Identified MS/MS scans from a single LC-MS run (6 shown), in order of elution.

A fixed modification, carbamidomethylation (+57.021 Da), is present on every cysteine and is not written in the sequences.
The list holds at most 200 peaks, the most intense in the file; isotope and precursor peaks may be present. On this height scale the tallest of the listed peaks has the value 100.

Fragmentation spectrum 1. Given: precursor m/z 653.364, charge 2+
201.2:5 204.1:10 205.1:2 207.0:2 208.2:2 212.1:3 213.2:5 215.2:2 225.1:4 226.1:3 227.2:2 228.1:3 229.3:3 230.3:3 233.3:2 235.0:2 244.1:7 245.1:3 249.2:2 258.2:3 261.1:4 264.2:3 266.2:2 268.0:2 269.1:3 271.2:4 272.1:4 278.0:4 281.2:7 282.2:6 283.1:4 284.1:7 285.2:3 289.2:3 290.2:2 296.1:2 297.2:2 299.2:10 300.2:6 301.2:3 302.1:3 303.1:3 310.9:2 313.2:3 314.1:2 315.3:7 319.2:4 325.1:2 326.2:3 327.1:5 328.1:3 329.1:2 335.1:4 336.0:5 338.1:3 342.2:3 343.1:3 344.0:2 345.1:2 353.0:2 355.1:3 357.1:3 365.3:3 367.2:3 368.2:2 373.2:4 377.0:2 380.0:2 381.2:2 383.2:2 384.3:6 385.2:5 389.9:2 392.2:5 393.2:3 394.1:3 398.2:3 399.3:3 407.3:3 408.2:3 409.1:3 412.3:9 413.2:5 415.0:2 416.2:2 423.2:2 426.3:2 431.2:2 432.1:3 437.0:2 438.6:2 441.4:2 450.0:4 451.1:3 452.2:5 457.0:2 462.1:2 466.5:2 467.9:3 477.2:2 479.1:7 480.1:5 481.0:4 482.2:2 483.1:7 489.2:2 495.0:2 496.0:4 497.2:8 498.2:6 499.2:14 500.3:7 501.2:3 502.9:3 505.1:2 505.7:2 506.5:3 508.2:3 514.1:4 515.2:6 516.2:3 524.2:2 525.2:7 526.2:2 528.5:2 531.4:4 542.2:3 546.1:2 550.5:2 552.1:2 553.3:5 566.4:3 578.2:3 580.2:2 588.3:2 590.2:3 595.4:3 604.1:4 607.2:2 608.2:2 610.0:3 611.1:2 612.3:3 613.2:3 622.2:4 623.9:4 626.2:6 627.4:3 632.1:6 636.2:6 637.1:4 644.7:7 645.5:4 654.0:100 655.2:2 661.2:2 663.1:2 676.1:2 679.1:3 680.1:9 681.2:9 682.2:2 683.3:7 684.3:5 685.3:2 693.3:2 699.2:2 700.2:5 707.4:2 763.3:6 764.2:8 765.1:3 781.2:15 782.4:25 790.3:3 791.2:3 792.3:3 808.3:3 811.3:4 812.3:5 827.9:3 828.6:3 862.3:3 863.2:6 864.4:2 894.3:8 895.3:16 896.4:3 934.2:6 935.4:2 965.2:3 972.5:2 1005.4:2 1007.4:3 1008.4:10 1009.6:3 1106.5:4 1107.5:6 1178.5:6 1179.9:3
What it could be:
  KAVIITGGSSGMGK - 99%
Chemical formula: C55H100N16O18S
Share of listed intensity explained: 15%
Protein match: Probable 2,4-dienoyl-CoA reductase [(2E)-enoyl-CoA-producing] (fadH, O34717)
Fragment matches:
204.1  y2
271.2  a3
299.2  b3
335.1  y3
392.2  y4
412.3  b4
479.1  y5
497.2  a5
508.2  b5-NH3
525.2  b5
526.2  b5 isotope
626.2  b6
644.7  precursor-H2O++
680.1  y8
683.3  b7
781.2  y9
894.3  y10
1007.4  y11
1106.5  y12

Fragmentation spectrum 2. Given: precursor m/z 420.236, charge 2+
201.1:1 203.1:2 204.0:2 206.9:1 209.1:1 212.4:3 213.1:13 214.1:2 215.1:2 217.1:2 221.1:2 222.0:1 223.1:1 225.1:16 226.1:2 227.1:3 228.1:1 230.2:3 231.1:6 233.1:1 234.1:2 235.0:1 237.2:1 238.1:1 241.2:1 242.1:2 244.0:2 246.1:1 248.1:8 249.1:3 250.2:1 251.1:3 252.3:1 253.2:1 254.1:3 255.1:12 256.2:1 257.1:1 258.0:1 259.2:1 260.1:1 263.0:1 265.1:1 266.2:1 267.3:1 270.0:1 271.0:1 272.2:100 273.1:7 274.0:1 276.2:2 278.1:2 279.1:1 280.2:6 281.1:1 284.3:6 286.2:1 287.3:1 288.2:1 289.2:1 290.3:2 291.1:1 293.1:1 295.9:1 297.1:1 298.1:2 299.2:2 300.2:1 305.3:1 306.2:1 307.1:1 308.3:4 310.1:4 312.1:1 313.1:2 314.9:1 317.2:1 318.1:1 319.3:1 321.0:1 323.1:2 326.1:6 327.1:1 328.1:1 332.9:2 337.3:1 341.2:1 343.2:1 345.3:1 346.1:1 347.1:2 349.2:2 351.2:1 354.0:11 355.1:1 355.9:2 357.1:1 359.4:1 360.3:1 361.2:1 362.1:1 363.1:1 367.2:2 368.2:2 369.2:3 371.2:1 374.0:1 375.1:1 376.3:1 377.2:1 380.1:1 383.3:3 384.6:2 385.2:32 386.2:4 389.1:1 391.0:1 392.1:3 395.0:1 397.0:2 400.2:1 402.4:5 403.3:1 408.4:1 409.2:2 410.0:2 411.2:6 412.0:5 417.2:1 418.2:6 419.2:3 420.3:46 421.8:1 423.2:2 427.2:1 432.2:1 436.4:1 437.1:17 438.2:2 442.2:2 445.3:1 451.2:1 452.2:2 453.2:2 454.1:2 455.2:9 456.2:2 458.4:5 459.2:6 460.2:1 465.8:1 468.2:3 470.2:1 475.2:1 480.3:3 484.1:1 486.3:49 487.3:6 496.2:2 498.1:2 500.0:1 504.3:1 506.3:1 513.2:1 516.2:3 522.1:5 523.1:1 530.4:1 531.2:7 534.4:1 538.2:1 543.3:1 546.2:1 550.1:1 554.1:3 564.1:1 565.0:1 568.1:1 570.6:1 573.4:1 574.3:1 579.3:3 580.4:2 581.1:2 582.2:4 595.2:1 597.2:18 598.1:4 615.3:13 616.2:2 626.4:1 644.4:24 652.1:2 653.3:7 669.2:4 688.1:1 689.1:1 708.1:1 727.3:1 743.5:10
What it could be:
  [-17.0265]-QLETLPR - 99%
Chemical formula: C37H62N10O12
Share of listed intensity explained: 42%
Protein match: Histidinol dehydrogenase (hisD, O34651)
Fragment matches:
225.1  b2
254.1  y2-H2O
255.1  y2-NH3
272.2  y2
326.1  a3
354.0  b3
355.1  b3 isotope
367.2  y3-H2O
385.2  y3
386.2  y3 isotope
437.1  b4-H2O
438.2  b4-H2O isotope
455.2  b4
456.2  b4 isotope
486.3  y4
487.3  y4 isotope
597.2  y5-H2O
598.1  y5-H2O isotope
615.3  y5
616.2  y5 isotope

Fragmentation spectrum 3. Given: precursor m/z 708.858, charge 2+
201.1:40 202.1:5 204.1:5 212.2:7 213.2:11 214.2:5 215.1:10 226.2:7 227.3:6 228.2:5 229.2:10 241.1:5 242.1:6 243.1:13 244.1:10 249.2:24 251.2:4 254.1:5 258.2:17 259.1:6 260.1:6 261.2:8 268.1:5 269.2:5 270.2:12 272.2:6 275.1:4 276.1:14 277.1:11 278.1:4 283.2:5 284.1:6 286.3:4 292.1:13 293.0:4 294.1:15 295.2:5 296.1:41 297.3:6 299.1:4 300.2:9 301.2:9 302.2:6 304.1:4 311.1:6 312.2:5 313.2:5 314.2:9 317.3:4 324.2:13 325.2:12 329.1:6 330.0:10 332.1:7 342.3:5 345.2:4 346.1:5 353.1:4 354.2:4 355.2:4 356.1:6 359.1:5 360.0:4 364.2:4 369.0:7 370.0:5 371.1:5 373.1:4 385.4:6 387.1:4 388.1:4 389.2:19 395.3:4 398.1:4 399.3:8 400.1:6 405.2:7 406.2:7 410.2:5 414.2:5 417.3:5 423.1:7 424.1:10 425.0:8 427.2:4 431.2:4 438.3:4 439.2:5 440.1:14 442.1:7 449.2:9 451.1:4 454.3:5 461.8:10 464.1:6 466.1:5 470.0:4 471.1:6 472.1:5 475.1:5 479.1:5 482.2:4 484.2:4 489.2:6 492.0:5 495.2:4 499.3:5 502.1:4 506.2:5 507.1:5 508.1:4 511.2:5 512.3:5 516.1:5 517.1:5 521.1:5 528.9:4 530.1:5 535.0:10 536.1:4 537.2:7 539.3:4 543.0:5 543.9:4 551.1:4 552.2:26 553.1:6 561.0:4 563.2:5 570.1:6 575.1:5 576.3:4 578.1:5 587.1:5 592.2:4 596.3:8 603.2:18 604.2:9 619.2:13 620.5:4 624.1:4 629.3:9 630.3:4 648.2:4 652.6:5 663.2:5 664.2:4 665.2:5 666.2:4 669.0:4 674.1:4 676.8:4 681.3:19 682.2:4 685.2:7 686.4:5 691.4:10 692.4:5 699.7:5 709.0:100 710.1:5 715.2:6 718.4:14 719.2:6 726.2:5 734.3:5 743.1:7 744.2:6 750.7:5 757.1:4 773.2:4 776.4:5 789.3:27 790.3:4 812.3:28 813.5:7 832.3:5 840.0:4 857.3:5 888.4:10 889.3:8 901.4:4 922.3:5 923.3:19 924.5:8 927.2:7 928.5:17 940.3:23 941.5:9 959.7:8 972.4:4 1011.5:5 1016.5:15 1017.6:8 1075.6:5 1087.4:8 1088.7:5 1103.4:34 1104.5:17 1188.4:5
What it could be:
  LSLYQMEYLEK - 99%
Chemical formula: C65H101N13O20S
Share of listed intensity explained: 19%
Protein match: Probable ribosomal RNA small subunit methyltransferase B (rsmB, P94464)
Fragment matches:
201.1  b2
276.1  y2
296.1  b3-H2O
314.2  b3
389.2  y3
449.2  a4
552.2  y4 or y8++
681.3  y5
682.2  y5 isotope
812.3  y6
813.5  y6 isotope
940.3  y7
941.5  y7 isotope
1103.4  y8
1104.5  y8 isotope

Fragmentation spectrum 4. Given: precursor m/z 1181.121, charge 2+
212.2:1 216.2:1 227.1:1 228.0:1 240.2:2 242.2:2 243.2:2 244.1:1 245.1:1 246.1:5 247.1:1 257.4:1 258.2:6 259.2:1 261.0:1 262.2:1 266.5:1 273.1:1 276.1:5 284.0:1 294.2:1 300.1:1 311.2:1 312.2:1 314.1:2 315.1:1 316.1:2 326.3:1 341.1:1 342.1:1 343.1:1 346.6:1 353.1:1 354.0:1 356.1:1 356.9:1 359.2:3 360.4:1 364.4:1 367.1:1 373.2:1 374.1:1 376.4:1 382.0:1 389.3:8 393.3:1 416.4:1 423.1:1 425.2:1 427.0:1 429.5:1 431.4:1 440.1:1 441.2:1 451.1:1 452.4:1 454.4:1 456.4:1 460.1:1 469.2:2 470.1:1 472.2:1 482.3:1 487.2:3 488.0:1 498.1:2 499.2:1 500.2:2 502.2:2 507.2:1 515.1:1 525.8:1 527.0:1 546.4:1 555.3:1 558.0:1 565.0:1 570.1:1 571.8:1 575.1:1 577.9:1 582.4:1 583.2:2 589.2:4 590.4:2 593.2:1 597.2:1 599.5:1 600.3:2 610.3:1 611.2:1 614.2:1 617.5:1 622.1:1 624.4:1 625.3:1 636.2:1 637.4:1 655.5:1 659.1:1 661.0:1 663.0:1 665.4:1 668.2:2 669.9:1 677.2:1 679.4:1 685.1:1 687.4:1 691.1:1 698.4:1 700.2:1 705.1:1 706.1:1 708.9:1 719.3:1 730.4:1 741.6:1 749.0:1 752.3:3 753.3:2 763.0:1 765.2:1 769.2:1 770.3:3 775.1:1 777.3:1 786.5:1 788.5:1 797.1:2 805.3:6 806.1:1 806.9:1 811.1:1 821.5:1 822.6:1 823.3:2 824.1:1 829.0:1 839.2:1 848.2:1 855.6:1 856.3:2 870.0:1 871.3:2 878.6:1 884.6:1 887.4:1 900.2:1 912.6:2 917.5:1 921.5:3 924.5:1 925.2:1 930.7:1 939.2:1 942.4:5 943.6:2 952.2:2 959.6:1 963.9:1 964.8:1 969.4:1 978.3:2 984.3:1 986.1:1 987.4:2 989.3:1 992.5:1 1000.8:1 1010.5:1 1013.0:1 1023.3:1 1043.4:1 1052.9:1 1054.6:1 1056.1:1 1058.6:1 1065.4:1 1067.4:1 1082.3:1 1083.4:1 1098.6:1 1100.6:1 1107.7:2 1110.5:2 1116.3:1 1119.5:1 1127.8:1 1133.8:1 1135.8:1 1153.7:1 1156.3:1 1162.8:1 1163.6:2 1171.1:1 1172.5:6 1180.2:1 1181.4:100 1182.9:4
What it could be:
  MNIQLWRPAALDEAYSLLEK - 99%
Chemical formula: C107H169N27O31S
Share of listed intensity explained: 18%
Protein match: Probable xanthine dehydrogenase subunit C (pucC, O32145)
Fragment matches:
228.0  b2-H2O
246.1  b2
276.1  y2
341.1  b3-H2O
342.1  b3-NH3
359.2  b3
360.4  b3 isotope
389.3  y3
469.2  b4-H2O
487.2  b4
502.2  y4
583.2  b5-NH3
589.2  y5
600.3  b5
752.3  y6
753.3  y6 isotope
786.5  b6
823.3  y7
824.1  y7 isotope
924.5  b7-H2O
942.4  b7
952.2  y8
1067.4  y9
1110.5  b9
1172.5  precursor-H2O++

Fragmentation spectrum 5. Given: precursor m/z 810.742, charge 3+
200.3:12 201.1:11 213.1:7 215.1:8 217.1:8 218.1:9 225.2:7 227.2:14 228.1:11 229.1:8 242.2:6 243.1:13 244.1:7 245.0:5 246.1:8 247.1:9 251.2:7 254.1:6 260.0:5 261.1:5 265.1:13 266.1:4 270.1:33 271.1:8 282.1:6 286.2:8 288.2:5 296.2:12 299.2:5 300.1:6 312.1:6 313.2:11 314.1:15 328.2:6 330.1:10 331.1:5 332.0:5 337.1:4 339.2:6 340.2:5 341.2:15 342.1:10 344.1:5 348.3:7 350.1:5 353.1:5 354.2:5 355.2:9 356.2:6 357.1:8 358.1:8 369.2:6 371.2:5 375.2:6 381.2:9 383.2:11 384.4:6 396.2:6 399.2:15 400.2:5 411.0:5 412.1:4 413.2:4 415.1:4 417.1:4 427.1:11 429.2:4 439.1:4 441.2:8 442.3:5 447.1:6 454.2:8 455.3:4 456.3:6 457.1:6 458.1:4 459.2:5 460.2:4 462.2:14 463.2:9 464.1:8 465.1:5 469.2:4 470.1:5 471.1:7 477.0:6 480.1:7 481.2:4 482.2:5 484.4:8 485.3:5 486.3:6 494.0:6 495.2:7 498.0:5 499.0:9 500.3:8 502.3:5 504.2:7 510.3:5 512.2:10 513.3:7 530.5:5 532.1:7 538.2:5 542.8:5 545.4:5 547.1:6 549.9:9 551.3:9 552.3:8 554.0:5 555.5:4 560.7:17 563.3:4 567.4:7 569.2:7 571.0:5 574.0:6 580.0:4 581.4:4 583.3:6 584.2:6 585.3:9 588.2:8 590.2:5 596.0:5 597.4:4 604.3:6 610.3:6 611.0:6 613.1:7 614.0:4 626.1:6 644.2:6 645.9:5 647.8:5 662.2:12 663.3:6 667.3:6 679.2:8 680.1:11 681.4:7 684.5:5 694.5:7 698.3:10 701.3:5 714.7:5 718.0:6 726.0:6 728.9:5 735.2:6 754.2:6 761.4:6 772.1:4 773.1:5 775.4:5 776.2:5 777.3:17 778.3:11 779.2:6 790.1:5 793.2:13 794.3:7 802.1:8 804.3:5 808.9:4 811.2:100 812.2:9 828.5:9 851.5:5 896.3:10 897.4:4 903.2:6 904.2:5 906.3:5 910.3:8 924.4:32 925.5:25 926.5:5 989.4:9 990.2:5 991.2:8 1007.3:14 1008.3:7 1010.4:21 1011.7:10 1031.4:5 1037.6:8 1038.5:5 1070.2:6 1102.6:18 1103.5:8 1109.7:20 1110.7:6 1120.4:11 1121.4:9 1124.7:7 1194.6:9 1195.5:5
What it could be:
  EYTDNRIDLVSSIFDSISEVK - 99%
Chemical formula: C106H168N26O39
Share of listed intensity explained: 12%
Protein match: Cyclic-di-AMP phosphodiesterase PgpH (pgpH, P46344)
Fragment matches:
246.1  y2
265.1  a2
375.2  y3
462.2  y4
560.7  b9++
610.3  b10++
662.2  y6
663.3  y6 isotope
777.3  y7
778.3  y7 isotope
924.4  y8
1007.3  b8
1008.3  b8 isotope
1037.6  y9
1038.5  y9 isotope
1120.4  b9
1121.4  b9 isotope

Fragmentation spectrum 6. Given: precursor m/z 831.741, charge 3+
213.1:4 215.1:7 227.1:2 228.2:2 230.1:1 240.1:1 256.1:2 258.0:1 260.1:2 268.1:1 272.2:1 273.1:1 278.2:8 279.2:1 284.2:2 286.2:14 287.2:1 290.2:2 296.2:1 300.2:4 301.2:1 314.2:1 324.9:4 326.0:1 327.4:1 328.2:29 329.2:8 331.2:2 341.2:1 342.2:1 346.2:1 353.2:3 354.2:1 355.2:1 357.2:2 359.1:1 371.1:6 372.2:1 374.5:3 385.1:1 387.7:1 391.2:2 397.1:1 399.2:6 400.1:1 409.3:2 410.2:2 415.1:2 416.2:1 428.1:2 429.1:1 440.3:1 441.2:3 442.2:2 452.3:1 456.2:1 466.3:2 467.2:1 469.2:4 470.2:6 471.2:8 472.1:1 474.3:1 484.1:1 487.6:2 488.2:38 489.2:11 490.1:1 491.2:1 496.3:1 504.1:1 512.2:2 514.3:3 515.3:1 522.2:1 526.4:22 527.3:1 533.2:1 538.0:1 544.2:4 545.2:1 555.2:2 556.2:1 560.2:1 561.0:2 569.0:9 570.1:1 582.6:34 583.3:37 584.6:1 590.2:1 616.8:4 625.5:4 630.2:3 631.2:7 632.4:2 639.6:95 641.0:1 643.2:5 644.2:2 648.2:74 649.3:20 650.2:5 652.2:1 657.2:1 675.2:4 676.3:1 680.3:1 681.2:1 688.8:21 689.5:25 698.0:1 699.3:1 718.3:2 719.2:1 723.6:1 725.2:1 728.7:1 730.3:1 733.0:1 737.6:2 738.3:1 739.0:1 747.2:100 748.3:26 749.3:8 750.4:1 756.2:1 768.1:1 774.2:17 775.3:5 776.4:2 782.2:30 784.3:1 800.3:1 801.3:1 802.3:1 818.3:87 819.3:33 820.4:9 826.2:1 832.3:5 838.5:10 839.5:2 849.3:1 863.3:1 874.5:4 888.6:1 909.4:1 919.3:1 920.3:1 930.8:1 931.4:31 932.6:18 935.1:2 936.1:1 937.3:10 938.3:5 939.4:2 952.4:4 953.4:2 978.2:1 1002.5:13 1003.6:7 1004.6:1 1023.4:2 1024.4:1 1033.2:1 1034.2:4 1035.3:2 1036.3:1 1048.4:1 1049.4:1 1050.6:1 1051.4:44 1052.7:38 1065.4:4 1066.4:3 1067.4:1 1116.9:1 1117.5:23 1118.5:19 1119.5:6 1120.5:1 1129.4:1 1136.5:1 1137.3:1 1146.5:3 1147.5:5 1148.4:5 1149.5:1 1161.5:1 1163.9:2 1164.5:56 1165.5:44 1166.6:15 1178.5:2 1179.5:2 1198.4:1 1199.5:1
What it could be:
  VPSTEEMYNIIVDALAVCPTDR - 99%
Chemical formula: C107H173N27O37S2
Share of listed intensity explained: 64%
Protein match: 5-methyltetrahydropteroyltriglutamate--homocysteine methyltransferase (metE, P80877)
Fragment matches:
256.1  a3
470.2  y4-H2O
471.2  y4-NH3
472.1  y4-NH3 isotope
488.2  y4
489.2  y4 isotope
514.3  b5
515.3  b5 isotope
526.4  b9++
631.2  y5-NH3
639.6  b11++
643.2  b6
644.2  b6 isotope
648.2  y5
649.3  y5 isotope
688.8  b12++
747.2  y6
748.3  y6 isotope
774.2  b7
775.3  b7 isotope
782.2  b14++
818.3  y7
819.3  y7 isotope
838.5  b15++
931.4  y8
932.6  y8 isotope
937.3  b8
938.3  b8 isotope
1002.5  y9
1051.4  b9
1117.5  y10
1118.5  y10 isotope
1146.5  b10-H2O
1147.5  b10-NH3
1164.5  b10
1165.5  b10 isotope

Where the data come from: organism=Bacillus subtilis subsp. subtilis NCIB 3610 = ATCC 6051 = DSM 10. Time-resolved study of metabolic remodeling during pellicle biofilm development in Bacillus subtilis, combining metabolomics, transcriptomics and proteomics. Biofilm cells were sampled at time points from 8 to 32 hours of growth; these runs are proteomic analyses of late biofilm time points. Sample conditions: strain: NCIB 3610; material: pellicle biofilm cells; time: 28 h. Digested with trypsin. Ions fragmented via HCD. Fragment tolerance: 0.5 m/z.